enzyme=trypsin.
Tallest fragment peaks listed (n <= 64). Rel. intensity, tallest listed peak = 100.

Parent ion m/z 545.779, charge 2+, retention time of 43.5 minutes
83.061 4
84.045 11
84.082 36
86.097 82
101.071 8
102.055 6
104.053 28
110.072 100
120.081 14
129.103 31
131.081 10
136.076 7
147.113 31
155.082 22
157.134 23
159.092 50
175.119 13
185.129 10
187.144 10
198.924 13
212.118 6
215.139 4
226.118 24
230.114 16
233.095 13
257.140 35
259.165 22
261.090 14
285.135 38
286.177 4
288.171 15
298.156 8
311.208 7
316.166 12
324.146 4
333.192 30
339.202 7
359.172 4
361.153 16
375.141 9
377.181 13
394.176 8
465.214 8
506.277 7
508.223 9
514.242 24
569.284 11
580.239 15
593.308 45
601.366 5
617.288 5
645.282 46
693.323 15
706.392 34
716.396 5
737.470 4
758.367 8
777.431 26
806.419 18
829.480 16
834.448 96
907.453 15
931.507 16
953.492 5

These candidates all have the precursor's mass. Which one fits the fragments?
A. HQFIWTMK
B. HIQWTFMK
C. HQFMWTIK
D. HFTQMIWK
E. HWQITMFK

Candidate D: HFTQMIWK. b and y ions matched: 2 for A, 2 for B, 2 for C, 8 for D and 3 for E.

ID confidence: 0.99
Matched peaks: 84.045 = Imm-Q-NH3, 84.082 = Imm-K-NH3, 86.097 = Imm-L/I, 101.071 = Imm-Q, 104.053 = Imm-M, 110.072 = Imm-H, 120.081 = Imm-F, 129.103 = y1-H2O, 147.113 = y1, 159.092 = Imm-W, 230.114 = int. TQ, 257.140 = a2, 285.135 = b2, 316.166 = y2-NH3, 333.192 = y2, 359.172 = int. FTQ-H2O, 361.153 = int. TQM, 377.181 = int. FTQ, 508.223 = int. FTQM, 514.242 = b4, 617.288 = a5, 645.282 = b5, 758.367 = b6, 806.419 = y6, 953.492 = y7